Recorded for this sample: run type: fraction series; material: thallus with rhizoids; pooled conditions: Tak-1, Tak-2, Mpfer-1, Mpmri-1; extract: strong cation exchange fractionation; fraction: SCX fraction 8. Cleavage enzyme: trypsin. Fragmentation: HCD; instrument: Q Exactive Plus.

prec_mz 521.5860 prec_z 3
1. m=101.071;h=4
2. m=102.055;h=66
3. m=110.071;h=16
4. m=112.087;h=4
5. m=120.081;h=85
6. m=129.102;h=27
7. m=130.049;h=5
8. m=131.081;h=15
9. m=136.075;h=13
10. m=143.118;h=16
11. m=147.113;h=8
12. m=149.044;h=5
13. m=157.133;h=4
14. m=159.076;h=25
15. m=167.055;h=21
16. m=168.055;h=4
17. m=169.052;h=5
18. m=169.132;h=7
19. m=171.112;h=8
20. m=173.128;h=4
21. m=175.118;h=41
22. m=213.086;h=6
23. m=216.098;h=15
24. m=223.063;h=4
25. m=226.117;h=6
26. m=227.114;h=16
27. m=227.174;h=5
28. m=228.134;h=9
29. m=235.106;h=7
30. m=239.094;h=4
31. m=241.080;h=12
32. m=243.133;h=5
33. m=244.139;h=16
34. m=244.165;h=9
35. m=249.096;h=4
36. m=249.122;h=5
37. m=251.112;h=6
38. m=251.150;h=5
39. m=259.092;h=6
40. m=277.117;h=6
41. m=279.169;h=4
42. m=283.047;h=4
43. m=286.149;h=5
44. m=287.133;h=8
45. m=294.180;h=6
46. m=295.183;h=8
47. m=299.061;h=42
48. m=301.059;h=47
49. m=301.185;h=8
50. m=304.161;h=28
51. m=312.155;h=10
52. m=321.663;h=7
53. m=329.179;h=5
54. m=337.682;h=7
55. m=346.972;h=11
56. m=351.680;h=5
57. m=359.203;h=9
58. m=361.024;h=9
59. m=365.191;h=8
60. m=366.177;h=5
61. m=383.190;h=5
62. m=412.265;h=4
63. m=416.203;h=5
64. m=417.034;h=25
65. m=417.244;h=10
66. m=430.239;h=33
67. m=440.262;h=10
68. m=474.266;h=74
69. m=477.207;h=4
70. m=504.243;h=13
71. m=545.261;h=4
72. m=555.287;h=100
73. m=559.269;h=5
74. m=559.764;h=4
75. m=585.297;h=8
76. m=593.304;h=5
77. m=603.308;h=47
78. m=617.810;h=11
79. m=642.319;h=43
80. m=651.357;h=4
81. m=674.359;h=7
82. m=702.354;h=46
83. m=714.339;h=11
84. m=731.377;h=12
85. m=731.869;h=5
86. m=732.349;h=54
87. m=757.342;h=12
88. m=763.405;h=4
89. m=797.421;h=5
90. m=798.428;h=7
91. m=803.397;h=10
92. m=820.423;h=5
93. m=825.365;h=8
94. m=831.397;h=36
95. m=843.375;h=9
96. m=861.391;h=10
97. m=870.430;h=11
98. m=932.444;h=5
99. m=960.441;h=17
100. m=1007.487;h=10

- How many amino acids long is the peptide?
  Number of residues: 13.

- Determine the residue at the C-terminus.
  Arginine (R)

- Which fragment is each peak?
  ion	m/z
y1	175.118
y2	304.161
y3	417.244
y4	474.266
y5	603.308
y6	732.349
y7	861.391
b2	244.139
b4	440.262
b5	555.287
b6	702.354
b6²⁺	351.680
b7	831.397
b7²⁺	416.203
b8	960.441
y2-H2O	286.149
y2-NH3	287.133
y5-H2O	585.297
y6-H2O	714.339
y7-H2O	843.375
b2-NH3	227.114
a4	412.265
a6	674.359
a7	803.397
a8	932.444
internal GI-CO	143.118
internal GI	171.112
internal EE-H2O	241.080
internal IE	243.133
internal FE-CO	249.122
internal EE	259.092
internal FE	277.117
internal PVD	312.155
imm(E)	102.055
imm(R-NH3)	112.087
imm(F)	120.081

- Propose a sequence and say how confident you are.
  SRPVDFEEEGIER
Match confidence: very strong
Apparently also in the isolation window: TGGIVQHLDPDAPSR, 3+, precursor 521.60. Ions: b2 159.076, b3 216.098, b4 329.179, y3 359.203, y4 430.239, y6 642.319, y7 757.342, y8 870.430, y9 1007.487